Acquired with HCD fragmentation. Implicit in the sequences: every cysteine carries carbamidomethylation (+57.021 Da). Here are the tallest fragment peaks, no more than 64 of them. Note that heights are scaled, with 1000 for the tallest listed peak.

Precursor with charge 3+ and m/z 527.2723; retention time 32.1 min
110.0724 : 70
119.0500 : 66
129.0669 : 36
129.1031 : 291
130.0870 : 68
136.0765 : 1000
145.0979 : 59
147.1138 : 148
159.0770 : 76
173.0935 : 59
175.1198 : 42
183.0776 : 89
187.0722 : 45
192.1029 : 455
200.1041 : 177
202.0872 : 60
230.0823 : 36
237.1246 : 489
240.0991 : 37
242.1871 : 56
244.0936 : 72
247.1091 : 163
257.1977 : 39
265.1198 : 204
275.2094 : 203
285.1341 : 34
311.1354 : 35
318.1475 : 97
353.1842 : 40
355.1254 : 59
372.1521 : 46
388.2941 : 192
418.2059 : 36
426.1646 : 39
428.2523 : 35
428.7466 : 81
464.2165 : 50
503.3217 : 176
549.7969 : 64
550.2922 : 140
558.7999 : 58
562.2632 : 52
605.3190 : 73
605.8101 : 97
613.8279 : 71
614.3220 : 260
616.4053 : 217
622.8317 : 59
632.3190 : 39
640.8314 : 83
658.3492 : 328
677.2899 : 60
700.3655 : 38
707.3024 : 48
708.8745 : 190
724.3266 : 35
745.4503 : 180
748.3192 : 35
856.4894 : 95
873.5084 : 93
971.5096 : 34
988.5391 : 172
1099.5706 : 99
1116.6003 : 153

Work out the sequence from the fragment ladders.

The precursor appears at m/z 527.2723 with charge 3+; its neutral mass is 1578.795 Da.

Beginning at water plus a proton (19.018), read the y ions from the C-terminus:
y1 147.1138: +128.0960 = K
y2 275.2094: +128.0956 = K
y3 388.2941: +113.0847 = L/I
y4 503.3217: +115.0276 = D
y5 616.4053: +113.0836 = L/I
y6 745.4503: +129.0450 = E
y7 873.5084: +128.0581 = Q
y8 988.5391: +115.0307 = D
y9 1116.6003: +128.0612 = Q
Final y -> MH+: 463.20 = residues not identified by this step

b series, read from the N-terminus, beginning at a proton (1.007):
b2 265.1198: +264.1125 = maybe T + Y; order not shown
b4 464.2165: +199.0967 = maybe A + Q; order not shown
b6 707.3024: +243.0859 = maybe D + Q, or E + N, or G + W; order not shown

Reading, N- to C-terminus: [264.1125][199.0967]QDQELDLKK (unresolved stretches are given as masses). L stands for leucine or isoleucine, which have the same mass.

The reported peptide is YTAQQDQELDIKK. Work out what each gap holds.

Gap 264.1125 -> YT (264.111)
Gap 199.0967 -> AQ (199.096)
Peptide mass: 1578.789 Da (calculated).

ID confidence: almost certain, 99%
Assignments: y1-H2O at 129.1031; y1-NH3 at 130.0870; imm Y at 136.0765; int TA-CO at 145.0979; y1 at 147.1138; int TA at 173.0935; int AQ at 200.1041; a2 at 237.1246; int IK at 242.1871; int QD at 244.0936; b2-H2O at 247.1091; y2-H2O at 257.1977; b2 at 265.1198; y2 at 275.2094; b3-H2O at 318.1475; int QQD at 372.1521; y3 at 388.2941; y7-H2O++ at 428.2523; y7-NH3++ at 428.7466; b4 at 464.2165; y4 at 503.3217; y9-H2O++ at 549.7969; y9-NH3++ at 550.2922; y9++ at 558.7999; y10-H2O++ at 613.8279; y10-NH3++ at 614.3220; y5 at 616.4053; y10++ at 622.8317; y11++ at 658.3492; y12-NH3++ at 700.3655; b6 at 707.3024; y12++ at 708.8745; y6 at 745.4503; y7-NH3 at 856.4894; y7 at 873.5084; y8-NH3 at 971.5096; y8 at 988.5391; y9-NH3 at 1099.5706; y9 at 1116.6003